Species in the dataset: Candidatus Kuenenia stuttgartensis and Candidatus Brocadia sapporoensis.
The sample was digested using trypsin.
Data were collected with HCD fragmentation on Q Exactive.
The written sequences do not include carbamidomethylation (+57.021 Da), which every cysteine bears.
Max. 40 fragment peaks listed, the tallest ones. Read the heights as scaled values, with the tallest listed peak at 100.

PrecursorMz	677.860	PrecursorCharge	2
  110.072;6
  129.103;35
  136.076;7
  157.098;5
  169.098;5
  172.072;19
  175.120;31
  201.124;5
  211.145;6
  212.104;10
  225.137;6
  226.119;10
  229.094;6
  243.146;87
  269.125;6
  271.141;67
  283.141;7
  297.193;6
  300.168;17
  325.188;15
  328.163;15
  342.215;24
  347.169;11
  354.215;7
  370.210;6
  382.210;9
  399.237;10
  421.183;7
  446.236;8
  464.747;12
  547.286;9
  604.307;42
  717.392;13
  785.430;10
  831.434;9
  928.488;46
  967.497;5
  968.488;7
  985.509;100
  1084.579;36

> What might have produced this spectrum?
GGGVVGPNLGTVGDR, 0.99

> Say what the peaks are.
129.103 → internal GV-CO
157.098 → internal GV
172.072 → b3
175.120 → y1
201.124 → internal TV
212.104 → internal PN
243.146 → a4
269.125 → internal GPN
271.141 → b4
325.188 → internal PNL
342.215 → a5
347.169 → y3
370.210 → b5
382.210 → internal GPNL
446.236 → y4
464.747 → y9²⁺
547.286 → y5
604.307 → y6
717.392 → y7
831.434 → y8
928.488 → y9
967.497 → y10-H2O
968.488 → y10-NH3
985.509 → y10
1084.579 → y11

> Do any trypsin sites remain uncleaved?
Zero.

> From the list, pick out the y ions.
y1, y3, y4, y5, y6, y7, y8, y9, y10 and y11.

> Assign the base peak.
That's y10 at m/z 985.509, in other words the last 10 residues (GPNLGTVGDR), charge 1+.

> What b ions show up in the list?
b3, b4 and b5.